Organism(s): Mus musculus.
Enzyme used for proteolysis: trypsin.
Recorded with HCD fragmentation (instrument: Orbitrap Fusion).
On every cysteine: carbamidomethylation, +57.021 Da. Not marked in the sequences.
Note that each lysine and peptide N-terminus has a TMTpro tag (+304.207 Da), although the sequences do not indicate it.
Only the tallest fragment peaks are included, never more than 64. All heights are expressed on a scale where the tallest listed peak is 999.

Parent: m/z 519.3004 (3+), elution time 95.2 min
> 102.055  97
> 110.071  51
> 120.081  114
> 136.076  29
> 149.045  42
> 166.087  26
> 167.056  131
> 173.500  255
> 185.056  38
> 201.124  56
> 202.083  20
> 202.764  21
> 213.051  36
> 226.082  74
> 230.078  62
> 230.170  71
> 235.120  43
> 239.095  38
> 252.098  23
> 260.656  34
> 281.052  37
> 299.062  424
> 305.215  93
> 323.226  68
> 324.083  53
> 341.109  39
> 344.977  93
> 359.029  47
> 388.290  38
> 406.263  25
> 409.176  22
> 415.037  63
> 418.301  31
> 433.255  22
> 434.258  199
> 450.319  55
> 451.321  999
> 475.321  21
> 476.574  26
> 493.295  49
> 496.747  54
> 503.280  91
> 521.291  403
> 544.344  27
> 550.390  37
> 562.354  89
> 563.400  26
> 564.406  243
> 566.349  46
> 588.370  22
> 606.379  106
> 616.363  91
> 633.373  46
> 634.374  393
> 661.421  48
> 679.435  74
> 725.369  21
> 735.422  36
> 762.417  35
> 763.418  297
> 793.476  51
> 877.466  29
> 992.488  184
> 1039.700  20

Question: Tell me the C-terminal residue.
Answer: K, that is, lysine.

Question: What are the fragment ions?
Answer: immonium E (102.055), SL internal (201.124), ND-CO internal (202.083), ND internal (230.078), cleaved tag (305.215), a1 (406.263), b1 (434.258), y1 (451.321), a2 (493.295), b2-H2O (503.280), b2 (521.291), y2 (564.406), a3 (606.379), b3-H2O (616.363), b3 (634.374), y3-H2O (661.421), y3 (679.435), a4 (735.422), b4 (763.418), y4 (793.476), b5 (877.466), b6 (992.488)

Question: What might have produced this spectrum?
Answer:
#1 ESLENDLK (near certain, 99%)

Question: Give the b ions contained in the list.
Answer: b1, b2, b3, b4, b5 and b6.

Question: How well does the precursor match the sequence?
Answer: Calculated m/z: 519.2990; error: +2.8 ppm.

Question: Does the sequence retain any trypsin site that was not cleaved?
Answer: No site was missed.

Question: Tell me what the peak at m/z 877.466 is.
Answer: At m/z 877.466 the ion is b5, which denotes the first 5 residues (ESLEN), charge 1+.